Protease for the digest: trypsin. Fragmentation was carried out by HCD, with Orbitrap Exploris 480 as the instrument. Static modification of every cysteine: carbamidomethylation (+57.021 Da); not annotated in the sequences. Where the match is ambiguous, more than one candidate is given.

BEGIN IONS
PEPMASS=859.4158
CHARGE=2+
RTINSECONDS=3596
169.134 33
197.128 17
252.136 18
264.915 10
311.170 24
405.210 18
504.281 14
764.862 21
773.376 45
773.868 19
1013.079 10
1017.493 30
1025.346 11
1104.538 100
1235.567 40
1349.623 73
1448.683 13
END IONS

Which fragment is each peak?
169.134 = internal-PV-CO; 197.128 = internal-PV; 252.136 = b3-H2O; 405.210 = y3; 504.281 = y4; 764.862 = y14-NH3++; 773.376 = y14++; 1017.493 = y9; 1104.538 = y10; 1235.567 = y11; 1349.623 = y12; 1448.683 = y13

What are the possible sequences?
1. ATPVNMSGNNIDVTER, 99%

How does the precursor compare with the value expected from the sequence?
Calculated m/z: 859.4123; error: +4.0 ppm.

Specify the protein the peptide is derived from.
Hemerythrin-like domain-containing protein (RvY_17894-1, A0A1D1W3T9, Ramazzottius varieornatus), residues 42 to 57.